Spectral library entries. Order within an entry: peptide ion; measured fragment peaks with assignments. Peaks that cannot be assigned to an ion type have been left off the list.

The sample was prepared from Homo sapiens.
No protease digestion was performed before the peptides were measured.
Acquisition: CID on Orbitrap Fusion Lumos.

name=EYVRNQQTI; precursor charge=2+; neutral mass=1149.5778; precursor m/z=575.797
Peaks
• mz:233.149, int:31, assignment:y2
• mz:265.119, int:5, assignment:a2
• mz:293.112, int:6, assignment:b2
• mz:343.196, int:7, assignment:y3-H2O
• mz:361.207, int:6, assignment:y3
• mz:450.718, int:5, assignment:b7-H2O^2
• mz:501.242, int:100, assignment:b8-H2O^2
• mz:510.248, int:72, assignment:b8^2
• mz:603.313, int:9, assignment:y5
• mz:759.411, int:31, assignment:y6
• mz:772.374, int:14, assignment:b6-H2O
• mz:790.383, int:19, assignment:b6
• mz:858.477, int:7, assignment:y7
• mz:900.430, int:39, assignment:b7-H2O
• mz:918.442, int:41, assignment:b7
• mz:1001.473, int:21, assignment:b8-H2O
Assignment confidence: almost certain, 99%

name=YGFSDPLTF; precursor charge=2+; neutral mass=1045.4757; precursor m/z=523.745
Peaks
• mz:166.086, int:18, assignment:y1
• mz:221.091, int:1, assignment:b2
• mz:267.134, int:17, assignment:y2
• mz:368.160, int:1, assignment:b3
• mz:455.191, int:7, assignment:b4
• mz:459.259, int:11, assignment:y4-H2O
• mz:477.270, int:95, assignment:y4
• mz:552.208, int:3, assignment:b5-H2O
• mz:570.219, int:100, assignment:b5
• mz:592.299, int:9, assignment:y5
• mz:661.319, int:5, assignment:y6-H2O
• mz:780.355, int:30, assignment:b7
• mz:808.387, int:7, assignment:y7-H2O
• mz:863.395, int:2, assignment:b8-H2O
• mz:865.415, int:2, assignment:y8-H2O
• mz:881.404, int:81, assignment:b8
Assignment confidence: almost certain, 99%

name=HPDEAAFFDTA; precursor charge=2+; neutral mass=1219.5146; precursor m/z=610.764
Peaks
• mz:217.081, int:5, assignment:int. DT
• mz:235.118, int:2, assignment:b2
• mz:288.119, int:12, assignment:y3-H2O
• mz:306.130, int:10, assignment:y3
• mz:435.187, int:21, assignment:y4-H2O
• mz:453.197, int:24, assignment:y4
• mz:479.192, int:5, assignment:b4
• mz:511.217, int:4, assignment:int. FFDT
• mz:550.223, int:2, assignment:b5
• mz:557.234, int:7, assignment:b10-H2O^2
• mz:557.737, int:8, assignment:b10-H2O^2 M+1
• mz:566.240, int:100, assignment:b10^2
• mz:582.256, int:15, assignment:y5-H2O
• mz:621.262, int:24, assignment:b6
• mz:671.303, int:2, assignment:y6
• mz:750.315, int:2, assignment:b7-H2O
• mz:768.331, int:61, assignment:b7
• mz:897.389, int:5, assignment:b8-H2O
• mz:915.398, int:47, assignment:b8
• mz:968.394, int:3, assignment:y9-H2O
• mz:1030.427, int:15, assignment:b9
Assignment confidence: almost certain, 99%

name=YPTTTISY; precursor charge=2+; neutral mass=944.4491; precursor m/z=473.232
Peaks
• mz:136.076, int:3, assignment:imm(Y)
• mz:182.081, int:34, assignment:y1
• mz:251.102, int:5, assignment:y2-H2O
• mz:269.113, int:75, assignment:y2
• mz:382.196, int:8, assignment:y3
• mz:564.266, int:7, assignment:b5
• mz:659.340, int:4, assignment:b6-H2O
• mz:667.330, int:1, assignment:y6-H2O
• mz:677.350, int:100, assignment:b6
• mz:746.372, int:14, assignment:b7-H2O
• mz:764.382, int:83, assignment:b7
Assignment confidence: almost certain, 98%

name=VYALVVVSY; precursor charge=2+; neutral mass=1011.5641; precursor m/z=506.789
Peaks
• mz:182.081, int:10, assignment:y1
• mz:269.112, int:10, assignment:y2
• mz:368.181, int:77, assignment:y3
• mz:447.258, int:3, assignment:b4
• mz:467.249, int:69, assignment:y4
• mz:546.328, int:84, assignment:b5
• mz:566.318, int:4, assignment:y5
• mz:645.397, int:100, assignment:b6
• mz:744.463, int:15, assignment:b7
Assignment confidence: almost certain, 99%